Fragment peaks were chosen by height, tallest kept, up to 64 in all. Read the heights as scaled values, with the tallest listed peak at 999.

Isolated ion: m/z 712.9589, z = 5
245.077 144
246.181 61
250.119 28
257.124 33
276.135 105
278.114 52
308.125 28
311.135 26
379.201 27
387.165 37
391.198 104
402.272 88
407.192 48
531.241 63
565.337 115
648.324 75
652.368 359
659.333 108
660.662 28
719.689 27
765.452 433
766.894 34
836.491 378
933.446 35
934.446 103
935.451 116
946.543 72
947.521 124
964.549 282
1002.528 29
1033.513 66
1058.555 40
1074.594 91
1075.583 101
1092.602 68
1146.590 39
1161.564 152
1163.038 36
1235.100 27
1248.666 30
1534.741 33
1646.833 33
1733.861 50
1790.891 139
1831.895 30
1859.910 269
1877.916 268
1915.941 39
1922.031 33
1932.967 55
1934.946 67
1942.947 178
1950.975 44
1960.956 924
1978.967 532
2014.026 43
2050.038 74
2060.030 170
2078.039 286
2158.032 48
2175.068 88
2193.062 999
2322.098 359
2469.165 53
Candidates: {"GSKEEKPVFFVFHGGSGSTVDEFQQAISYGVVK": "99%"}
Precursor error: -1.2 ppm
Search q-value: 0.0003
Protein's organism: Verticillium dahliae
Cleavage: one end was not made by the enzyme
Residues the ladder does not order: G1-E5, P7-F9, F10-V11, F12-H13, G30-V31, V32-K33
What each peak is:
245.077 144 int DE
246.181 61 y2
250.119 28 unknown
257.124 33 int QQ
276.135 105 int FQ
278.114 52 unknown
308.125 28 int SYG
311.135 26 unknown
379.201 27 unknown
387.165 37 unknown
391.198 104 unknown
402.272 88 y4
407.192 48 int SYGV
531.241 63 b5
565.337 115 y5
648.324 75 unknown
652.368 359 y6
659.333 108 b6
660.662 28 unknown
719.689 27 unknown
765.452 433 y7
766.894 34 b13 2+
836.491 378 y8
933.446 35 unknown
934.446 103 unknown
935.451 116 unknown
946.543 72 y9-H2O
947.521 124 y9-NH3
964.549 282 y9
1002.528 29 b9
1033.513 66 unknown
1058.555 40 unknown
1074.594 91 y10-H2O
1075.583 101 y10-NH3
1092.602 68 y10
1146.590 39 unknown
1161.564 152 b22 2+
1163.038 36 unknown
1235.100 27 b23 2+
1248.666 30 b11
1534.741 33 unknown
1646.833 33 b15
1733.861 50 b16
1790.891 139 b17
1831.895 30 unknown
1859.910 269 b18-H2O
1877.916 268 b18
1915.941 39 unknown
1922.031 33 unknown
1932.967 55 unknown
1934.946 67 unknown
1942.947 178 unknown
1950.975 44 a19
1960.956 924 b19-H2O
1978.967 532 b19
2014.026 43 unknown
2050.038 74 a20
2060.030 170 b20-H2O
2078.039 286 b20
2158.032 48 unknown
2175.068 88 b21-H2O
2193.062 999 b21
2322.098 359 b22
2469.165 53 b23

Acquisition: The sample derives from Verticillium dahliae JR2. Sample conditions: strain: JR2; material: mycelium; medium: simulated xylem medium; time: 2 days; extract: GFP pull-down eluate. Enzyme used for proteolysis: trypsin. Spectra were acquired on Q Exactive HF. Fragment peaks have been charge-reduced to 1+ wherever their charge could be determined.